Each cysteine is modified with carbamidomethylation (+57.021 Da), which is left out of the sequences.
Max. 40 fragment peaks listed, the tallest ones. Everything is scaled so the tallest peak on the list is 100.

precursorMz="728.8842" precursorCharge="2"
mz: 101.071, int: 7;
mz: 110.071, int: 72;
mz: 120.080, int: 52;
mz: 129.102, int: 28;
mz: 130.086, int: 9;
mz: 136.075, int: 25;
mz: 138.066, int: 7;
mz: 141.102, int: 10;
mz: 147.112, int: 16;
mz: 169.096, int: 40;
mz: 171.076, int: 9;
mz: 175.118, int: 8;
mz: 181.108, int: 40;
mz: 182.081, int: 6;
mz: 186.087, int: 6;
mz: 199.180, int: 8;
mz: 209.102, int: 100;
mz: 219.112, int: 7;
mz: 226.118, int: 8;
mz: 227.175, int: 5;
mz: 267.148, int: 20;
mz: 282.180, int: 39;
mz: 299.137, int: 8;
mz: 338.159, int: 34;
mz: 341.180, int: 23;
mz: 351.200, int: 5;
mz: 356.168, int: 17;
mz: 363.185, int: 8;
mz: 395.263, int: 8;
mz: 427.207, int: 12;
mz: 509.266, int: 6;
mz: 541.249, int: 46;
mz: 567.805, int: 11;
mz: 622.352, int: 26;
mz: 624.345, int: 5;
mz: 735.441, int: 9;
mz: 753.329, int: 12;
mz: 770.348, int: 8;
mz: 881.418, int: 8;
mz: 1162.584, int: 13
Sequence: HAFANPDKPAIIY
Assignment confidence: almost certain
Modified residues: none
Elemental formula: C69H101N17O18
Precursor error: +1.9 ppm
Explained intensity: 79%
Stretches of unproven order: H1-A2, P6-D7, P9-I11
Fragment ions: 182.081: y1; 209.102: b2; 356.168: b3; 427.207: b4; 541.249: b5; 753.329: b7; 881.418: b8; 1162.584: b11; 338.159: b3-H2O; 181.108: a2; 141.102: int PA-CO; 169.096: int PA; 186.087: int AN; 199.180: int II-CO; 219.112: int AF; 227.175: int II; 282.180: int PAI; 341.180: int PDK; 395.263: int PAII; 509.266: int PDKPA; 622.352: int PDKPAI; 110.071: immonium H; 120.080: immonium F; 136.075: immonium Y

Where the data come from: Sample species: Saccharomycopsis capsularis. The proteins had been digested by trypsin. Source instrument: Q Exactive. Note that fragments of known charge are reported as if singly charged.